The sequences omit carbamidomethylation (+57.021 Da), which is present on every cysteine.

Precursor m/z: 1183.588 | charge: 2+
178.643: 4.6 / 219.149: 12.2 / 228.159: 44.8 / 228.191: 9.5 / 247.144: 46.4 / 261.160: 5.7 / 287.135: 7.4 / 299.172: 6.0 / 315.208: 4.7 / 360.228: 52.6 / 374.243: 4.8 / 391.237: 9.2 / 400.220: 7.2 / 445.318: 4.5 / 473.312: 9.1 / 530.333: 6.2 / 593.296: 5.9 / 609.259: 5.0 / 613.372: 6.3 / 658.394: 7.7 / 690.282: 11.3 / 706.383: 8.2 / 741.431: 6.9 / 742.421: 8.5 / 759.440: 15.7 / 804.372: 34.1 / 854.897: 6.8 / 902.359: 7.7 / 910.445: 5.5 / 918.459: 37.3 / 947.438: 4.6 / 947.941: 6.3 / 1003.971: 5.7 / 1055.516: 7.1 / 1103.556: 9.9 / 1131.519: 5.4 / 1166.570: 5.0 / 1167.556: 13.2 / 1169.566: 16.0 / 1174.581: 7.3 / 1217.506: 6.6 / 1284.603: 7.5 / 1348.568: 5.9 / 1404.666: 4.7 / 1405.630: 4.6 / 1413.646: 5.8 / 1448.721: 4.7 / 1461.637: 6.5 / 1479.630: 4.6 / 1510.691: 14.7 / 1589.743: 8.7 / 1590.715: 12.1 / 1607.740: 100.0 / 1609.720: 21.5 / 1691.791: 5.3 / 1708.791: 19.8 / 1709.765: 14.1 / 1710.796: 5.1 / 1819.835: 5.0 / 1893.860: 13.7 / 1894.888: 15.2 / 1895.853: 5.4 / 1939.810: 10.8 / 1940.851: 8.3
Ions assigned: 391.237 [y_3 +MLK], 593.296 [y_5 +SD], 706.383 [y_6 +L], 918.459 [y_8 +PD], 1055.516 [y_9 +H], 1169.566 [y_10 +N], 1284.603 [y_11 +D], 1413.646 [y_12 +E], 1510.691 [y_13 +P], 1607.740 [y_14 +P], 804.372 [y_14^2], 1708.791 [y_15 +T], 854.897 [y_15^2], 1893.860 [y_17 +GQ], 947.438 [y_17^2], 1003.971 [y_18^2 +L], 247.144 [b_2 +VF], 360.228 [b_3 +L], 473.312 [b_4 +L], 530.333 [b_5 +G], 658.394 [b_6 +Q], 759.440 [b_7 +T], 1448.721 [b_13], 1589.743 [y_14-H2O], 1590.715 [y_14-NH3], 1819.835 [y_16-NH3], 741.431 [b_7-H2O], 742.421 [b_7-NH3], 219.149 [a_2], 445.318 [a_4], 1174.581 [precursor-H2O^2], 261.160 [internal-FL], 287.135 [internal-GQT], 299.172 [internal-LGQ], 374.243 [internal-FLL], 400.220 [internal-LGQT], 690.282 [internal-PPEDNH], 947.941 [y_17^2 iso1]
Top candidate: VFLLGQTPPEDNHPDLSDMLK
How sure: firm
PTMs: none
Theoretical neutral mass: 2365.1624 Da
Intensity explained: 70%
Bond coverage: 15 of 20
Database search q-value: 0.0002
Protein match: Hexosyltransferase (B3GNT2, F6XBJ7)
Taxon: Equus caballus
Neutral mass: 2365.161 Da

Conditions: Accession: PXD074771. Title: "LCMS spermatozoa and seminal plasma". Sample from Equus caballus. Recorded for this sample: material: seminal plasma. The proteins were cleaved with trypsin. These are HCD spectra acquired on Q Exactive HF.